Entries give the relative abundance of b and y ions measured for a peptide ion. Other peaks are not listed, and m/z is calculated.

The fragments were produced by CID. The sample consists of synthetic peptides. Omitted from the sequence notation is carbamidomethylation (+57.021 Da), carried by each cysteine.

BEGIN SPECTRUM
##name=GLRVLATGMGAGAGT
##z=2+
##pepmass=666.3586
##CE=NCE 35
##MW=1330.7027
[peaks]
  248.124  1 = y3
  305.146  2 = y4
  327.214  2 = b3
  356.229  1 = b7(2+)
  376.183  1 = y5
  426.282  2 = b4
  433.204  5 = y6
  450.260  1 = b9(2+)
  514.289  1 = b11(2+)
  539.366  13 = b5
  542.800  8 = b12(2+)
  564.245  6 = y7
  578.319  20 = b13(2+)
  581.306  2 = y13(2+)
  606.830  100 = b14(2+)
  610.404  15 = b6
  621.266  8 = y8
  637.848  1 = y14(2+)
  711.451  14 = b7
  722.314  10 = y9
  768.473  3 = b8
  793.351  10 = y10
  899.513  15 = b9
  906.435  2 = y11
  956.535  4 = b10
  1005.503  2 = y12
  1027.572  13 = b11
  1084.593  5 = b12
  1155.630  5 = b13
  1161.604  1 = y13
  1212.652  1 = b14
END SPECTRUM

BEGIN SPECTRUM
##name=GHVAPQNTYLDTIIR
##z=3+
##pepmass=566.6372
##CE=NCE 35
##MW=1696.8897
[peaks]
  175.119  5 = y1
  183.100  1 = b4(2+)
  195.088  3 = b2
  201.147  2 = y3(2+)
  288.203  14 = y2
  294.156  6 = b3
  295.656  8 = b6(2+)
  309.184  1 = y5(2+)
  352.677  8 = b7(2+)
  365.193  8 = b4
  365.727  9 = y6(2+)
  401.287  14 = y3
  403.201  71 = b8(2+)
  447.258  16 = y7(2+)
  484.733  81 = b9(2+)
  497.782  7 = y8(2+)
  502.335  12 = y4
  541.275  79 = b10(2+)
  554.803  70 = y9(2+)
  590.305  8 = b6
  598.788  15 = b11(2+)
  617.362  52 = y5
  649.312  16 = b12(2+)
  667.359  5 = y11(2+)
  702.878  2 = y12(2+)
  704.347  14 = b7
  705.854  35 = b13(2+)
  730.446  100 = y6
  752.412  2 = y13(2+)
  762.396  26 = b14(2+)
  805.395  11 = b8
  893.509  38 = y7
  968.458  7 = b9
  994.557  4 = y8
  1081.542  1 = b10
  1108.600  3 = y9
  1196.569  1 = b11
END SPECTRUM

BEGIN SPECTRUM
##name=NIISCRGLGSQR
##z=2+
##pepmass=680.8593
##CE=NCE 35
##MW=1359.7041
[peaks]
  228.134  19 = b2
  303.178  7 = y2
  309.172  1 = y6(2+)
  341.218  16 = b3
  387.222  23 = y7(2+)
  390.210  8 = y3
  401.205  2 = b7(2+)
  428.250  3 = b4
  447.231  27 = y4
  457.747  5 = b8(2+)
  467.238  7 = y8(2+)
  486.258  3 = b9(2+)
  510.754  11 = y9(2+)
  560.315  8 = y5
  567.296  30 = y10(2+)
  588.281  3 = b5
  617.337  100 = y6
  623.838  16 = y11(2+)
  744.382  39 = b6
  773.438  6 = y7
  801.404  7 = b7
  914.488  25 = b8
  933.468  6 = y8
  971.509  14 = b9
  1020.500  4 = y9
  1058.541  19 = b10
  1133.584  5 = y10
  1186.600  64 = b11
END SPECTRUM

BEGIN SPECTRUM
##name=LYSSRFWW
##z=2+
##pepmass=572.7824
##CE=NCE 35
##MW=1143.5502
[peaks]
  205.097  14 = y1
  277.155  24 = b2
  304.164  1 = b5(2+)
  364.187  4 = b3
  391.176  12 = y2
  391.193  12 = y5(2+)
  434.709  2 = y6(2+)
  451.219  1 = b4
  470.737  5 = b7(2+)
  516.240  9 = y7(2+)
  538.245  5 = y3
  607.320  9 = b5
  694.346  3 = y4
  754.388  21 = b6
  781.378  9 = y5
  868.410  100 = y6
  940.468  56 = b7
  1031.473  4 = y7
END SPECTRUM

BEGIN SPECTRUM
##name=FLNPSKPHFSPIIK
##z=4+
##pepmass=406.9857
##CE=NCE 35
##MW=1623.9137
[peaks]
  147.113  7 = y1
  187.144  1 = y3(2+)
  235.670  15 = y4(2+)
  260.197  6 = y2
  261.160  15 = b2
  279.186  4 = y5(2+)
  281.169  1 = y7(3+)
  313.520  2 = y8(3+)
  352.721  16 = y6(2+)
  356.218  1 = y9(3+)
  373.281  4 = y3
  375.203  14 = b3
  385.870  54 = b10(3+)
  418.221  36 = b11(3+)
  421.250  2 = y7(2+)
  455.915  76 = b12(3+)
  461.251  25 = b8(2+)
  469.777  11 = y8(2+)
  470.334  47 = y4
  472.255  5 = b4
  493.289  20 = y13(3+)
  493.610  42 = b13(3+)
  533.824  8 = y9(2+)
  534.785  3 = b9(2+)
  557.366  13 = y5
  559.287  3 = b5
  577.340  6 = y10(2+)
  578.301  9 = b10(2+)
  625.866  100 = y11(2+)
  626.827  29 = b11(2+)
  683.369  32 = b12(2+)
  687.382  1 = b6
  704.434  6 = y6
  739.430  1 = y13(2+)
  784.435  1 = b7
  841.493  1 = y7
  921.494  1 = b8
  938.546  1 = y8
  1068.562  1 = b9
  1155.595  1 = b10
END SPECTRUM

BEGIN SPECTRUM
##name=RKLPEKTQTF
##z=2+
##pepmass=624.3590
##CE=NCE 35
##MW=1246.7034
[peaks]
  267.134  3 = y2
  285.203  8 = b2
  312.671  3 = y5(2+)
  312.695  3 = b5(2+)
  376.742  14 = b6(2+)
  377.193  14 = y6(2+)
  395.193  4 = y3
  398.287  24 = b3
  427.266  3 = b7(2+)
  482.261  2 = y8(2+)
  491.296  30 = b8(2+)
  495.340  6 = b4
  541.819  100 = b9(2+)
  546.308  42 = y9(2+)
  624.335  1 = y5
  624.383  1 = b5
  752.478  24 = b6
  753.378  15 = y6
  850.430  21 = y7
  853.525  17 = b7
  981.584  2 = b8
END SPECTRUM

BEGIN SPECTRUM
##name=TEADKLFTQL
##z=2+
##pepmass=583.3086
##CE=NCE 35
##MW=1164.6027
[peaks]
  231.098  48 = b2
  260.160  12 = y2
  273.132  1 = b5(2+)
  302.135  8 = b3
  361.208  32 = y3
  403.208  1 = b7(2+)
  417.162  10 = b4
  432.745  1 = y7(2+)
  453.732  5 = b8(2+)
  468.263  1 = y8(2+)
  517.761  81 = b9(2+)
  532.785  1 = y9(2+)
  545.257  15 = b5
  621.361  9 = y5
  658.341  27 = b6
  749.456  9 = y6
  805.409  69 = b7
  864.483  18 = y7
  906.457  31 = b8
  935.520  100 = y8
  1034.515  9 = b9
  1064.562  1 = y9
END SPECTRUM

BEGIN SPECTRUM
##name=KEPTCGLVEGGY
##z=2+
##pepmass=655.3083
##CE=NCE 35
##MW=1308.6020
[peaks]
  239.103  6 = y2
  258.145  4 = b2
  296.124  8 = y3
  337.152  1 = b6(2+)
  355.198  1 = b3
  393.694  1 = b7(2+)
  425.167  10 = y4
  443.229  2 = b8(2+)
  507.750  12 = b9(2+)
  524.235  10 = y5
  536.261  3 = b10(2+)
  564.771  100 = b11(2+)
  616.276  9 = b5
  637.319  43 = y6
  673.297  4 = b6
  694.341  5 = y7
  786.381  13 = b7
  854.371  4 = y8
  885.450  24 = b8
  955.419  2 = y9
  1014.492  40 = b9
  1052.472  13 = y10
  1071.514  6 = b10
  1128.535  8 = b11
  1181.514  1 = y11
END SPECTRUM